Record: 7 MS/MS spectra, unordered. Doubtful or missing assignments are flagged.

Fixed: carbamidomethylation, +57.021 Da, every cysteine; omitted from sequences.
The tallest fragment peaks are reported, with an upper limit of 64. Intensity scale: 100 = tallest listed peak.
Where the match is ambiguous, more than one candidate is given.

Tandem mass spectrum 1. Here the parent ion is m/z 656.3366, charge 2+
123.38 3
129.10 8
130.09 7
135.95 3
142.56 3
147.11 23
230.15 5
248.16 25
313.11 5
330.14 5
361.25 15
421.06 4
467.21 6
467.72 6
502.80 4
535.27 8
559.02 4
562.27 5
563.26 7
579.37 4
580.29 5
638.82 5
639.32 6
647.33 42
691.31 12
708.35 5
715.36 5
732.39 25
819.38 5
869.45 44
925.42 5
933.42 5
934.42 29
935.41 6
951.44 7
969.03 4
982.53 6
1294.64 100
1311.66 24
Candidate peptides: {"QSNLHQQDLTK": "firm"}
Precursor neutral mass: 1310.659 Da | Termini: one end was not made by the enzyme | Residues the ladder does not order: Q1-N3, Q7-D8
Fragment matches: y7 (869.45) | precursor-H2O++ (647.33) | b8-NH3 (934.42) | y6 (732.39) | y2 (248.16) | y1 (147.11) | y3 (361.25) | b6-NH3 (691.31) | y1-H2O (129.10) | y1-NH3 (130.09) | b5-NH3 (563.26) | b8 (951.44) | b8-H2O++ iso1 (467.72) | y8 (982.53) | b8-H2O++ (467.21) | b8-H2O (933.42) | y6-NH3 (715.36) | b6 (708.35) | b3-NH3 (313.11) | b7-NH3 (819.38) | b5-H2O (562.27) | b5 (580.29) | y2-H2O (230.15) | b3 (330.14)

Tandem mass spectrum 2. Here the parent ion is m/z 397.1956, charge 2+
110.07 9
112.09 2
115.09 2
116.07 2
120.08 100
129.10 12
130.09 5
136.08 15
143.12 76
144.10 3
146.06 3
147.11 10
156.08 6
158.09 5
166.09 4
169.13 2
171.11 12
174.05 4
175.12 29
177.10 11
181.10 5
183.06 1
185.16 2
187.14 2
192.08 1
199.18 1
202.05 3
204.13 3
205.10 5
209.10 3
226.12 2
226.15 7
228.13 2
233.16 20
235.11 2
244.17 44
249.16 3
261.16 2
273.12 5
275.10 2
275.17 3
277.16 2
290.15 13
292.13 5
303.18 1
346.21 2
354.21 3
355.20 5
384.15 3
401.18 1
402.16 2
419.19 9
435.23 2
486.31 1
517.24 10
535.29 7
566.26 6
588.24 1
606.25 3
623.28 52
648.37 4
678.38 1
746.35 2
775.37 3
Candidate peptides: {"GLGFEDR": "firm"}
Precursor neutral mass: 792.377 Da | Residues the ladder does not order: G1-L2
Fragment matches: imm F (120.08) | a2 (143.12) | y5 (623.28) | y1 (175.12) | y2 (290.15) | b2 (171.11) | internal GF-CO (177.10) | y3 (419.19) | y4 (566.26) | y1-NH3 (158.09) | internal GF (205.10) | y2-NH3 (273.12) | y5-NH3 (606.25) | b3 (228.13) | imm R-NH3 (112.09) | y3-NH3 (402.16) | y3-H2O (401.18)

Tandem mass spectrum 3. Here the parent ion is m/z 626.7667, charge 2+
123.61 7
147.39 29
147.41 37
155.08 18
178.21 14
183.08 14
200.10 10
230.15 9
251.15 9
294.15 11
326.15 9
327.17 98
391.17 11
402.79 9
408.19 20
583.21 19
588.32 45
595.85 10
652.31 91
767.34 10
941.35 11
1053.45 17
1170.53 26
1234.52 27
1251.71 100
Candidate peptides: {"QAGNDDPFNM(ox)K": "firm"}
Precursor neutral mass: 1251.519 Da | Termini: one end was not made by the enzyme | Residues the ladder does not order: Q1-A2, G3-D5, P7-F8, M10-K11
Fragment matches: y5 (652.31) | y5-CH4SO (588.32) | y3 (408.19) | b6-H2O (583.21) | y9 (1053.45) | b2-NH3 (183.08) | y2 (294.15) | y3-NH3 (391.17) | y6 (767.34) | b2 (200.10) | y2-CH4SO (230.15)

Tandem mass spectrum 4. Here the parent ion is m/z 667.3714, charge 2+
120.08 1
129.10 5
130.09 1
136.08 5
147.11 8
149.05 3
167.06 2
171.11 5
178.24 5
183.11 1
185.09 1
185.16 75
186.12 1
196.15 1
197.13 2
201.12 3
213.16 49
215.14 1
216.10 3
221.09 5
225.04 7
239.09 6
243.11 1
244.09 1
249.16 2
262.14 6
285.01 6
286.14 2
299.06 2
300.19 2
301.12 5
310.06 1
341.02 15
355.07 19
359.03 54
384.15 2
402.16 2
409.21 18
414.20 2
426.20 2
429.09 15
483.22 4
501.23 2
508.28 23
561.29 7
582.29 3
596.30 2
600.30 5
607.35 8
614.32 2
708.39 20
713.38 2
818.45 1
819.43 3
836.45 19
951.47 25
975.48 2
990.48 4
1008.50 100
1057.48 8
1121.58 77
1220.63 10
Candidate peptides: {"IVIGN(deam)QTVVFDK": "firm"}
Precursor neutral mass: 1332.728 Da | Residues the ladder does not order: I1-V2
Fragment matches: y9 (1008.50) | y10 (1121.58) | a2 (185.16) | b2 (213.16) | y8 (951.47) | y4 (508.28) | y6 (708.39) | y7 (836.45) | y3 (409.21) | y1 (147.11) | y5 (607.35) | y10++ (561.29) | y2 (262.14) | internal GN(deam)Q (301.12) | internal IG (171.11) | y1-H2O (129.10) | y9-H2O (990.48) | y7-NH3 (819.43) | internal N(deam)Q-CO (216.10) | internal TV (201.12) | internal GN(deam)QT (402.16) | internal TVV (300.19) | internal IGN(deam)Q (414.20) | internal IGN(deam) (286.14) | y1-NH3 (130.09) | internal TV-H2O (183.11) | y7-H2O (818.45) | internal N(deam)Q (244.09) | imm F (120.08)

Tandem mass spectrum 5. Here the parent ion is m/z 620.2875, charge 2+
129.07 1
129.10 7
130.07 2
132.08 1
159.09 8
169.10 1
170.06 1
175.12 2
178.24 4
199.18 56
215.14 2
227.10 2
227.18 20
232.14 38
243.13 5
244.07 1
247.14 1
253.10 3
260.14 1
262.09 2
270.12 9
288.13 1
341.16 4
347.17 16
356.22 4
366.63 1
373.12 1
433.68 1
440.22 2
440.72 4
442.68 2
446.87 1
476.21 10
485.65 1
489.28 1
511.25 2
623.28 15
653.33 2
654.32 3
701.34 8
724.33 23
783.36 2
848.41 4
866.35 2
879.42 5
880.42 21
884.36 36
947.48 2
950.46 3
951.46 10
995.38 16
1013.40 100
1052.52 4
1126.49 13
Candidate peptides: {"IIECTFEN(deam)GR": "firm"}
Precursor neutral mass: 1238.560 Da | Residues the ladder does not order: none
Fragment matches: y8 (1013.40) | a2 (199.18) | y2 (232.14) | y7 (884.36) | y6 (724.33) | b2 (227.18) | y3 (347.17) | y8-H2O (995.38) | y5 (623.28) | y9 (1126.49) | y4 (476.21) | internal IE (243.13) | b3 (356.22) | internal CT (262.09) | y7++ (442.68) | y7-H2O (866.35) | y1 (175.12) | internal IE-CO (215.14) | y7-H2O++ (433.68) | internal CT-H2O (244.07)

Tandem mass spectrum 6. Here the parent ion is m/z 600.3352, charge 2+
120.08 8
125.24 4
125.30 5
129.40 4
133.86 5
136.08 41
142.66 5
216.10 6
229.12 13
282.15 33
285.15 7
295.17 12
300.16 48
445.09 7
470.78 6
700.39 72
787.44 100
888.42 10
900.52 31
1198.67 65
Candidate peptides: {"VEALSKLSAGD(-h2o)K": "speculative", "VEALSKLS(-h2o)AGDK": "speculative"}
These differ only in where the modification sits.
Precursor neutral mass: 1198.656 Da
Fragment matches (top candidate): y8 (787.44) | y7 (700.39) | b3 (300.16) | b3-H2O (282.15) | y9 (900.52) | b2 (229.12) | internal SAG (216.10)

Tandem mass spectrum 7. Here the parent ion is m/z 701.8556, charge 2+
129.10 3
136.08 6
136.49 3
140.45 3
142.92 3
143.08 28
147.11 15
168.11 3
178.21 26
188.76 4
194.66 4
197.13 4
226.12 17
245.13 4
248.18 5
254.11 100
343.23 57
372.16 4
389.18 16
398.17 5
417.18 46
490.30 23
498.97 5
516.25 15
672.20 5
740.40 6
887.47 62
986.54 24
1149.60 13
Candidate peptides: {"(fo)-PQYVFSYFPVK": "good"}
Precursor neutral mass: 1401.697 Da | Residues the ladder does not order: P1-Q2, S6-Y7, P9-V10
Fragment matches: b2 (254.11) | y7 (887.47) | y3 (343.23) | b3 (417.18) | y8 (986.54) | y4 (490.30) | a2 (226.12) | a3 (389.18) | b4 (516.25) | y1 (147.11) | y9 (1149.60) | y6 (740.40) | imm Y (136.08) | internal FSY (398.17) | internal PV (197.13) | y1-H2O (129.10)

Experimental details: The study covers Spodoptera frugiperda and Trichoplusia ni. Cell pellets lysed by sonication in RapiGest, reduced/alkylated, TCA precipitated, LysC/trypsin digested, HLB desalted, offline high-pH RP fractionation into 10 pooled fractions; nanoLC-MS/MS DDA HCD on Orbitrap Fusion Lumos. The proteins had been digested by trypsin. The peak lists were processed by MaxQuant, which moves fragments of known charge to their 1+ m/z.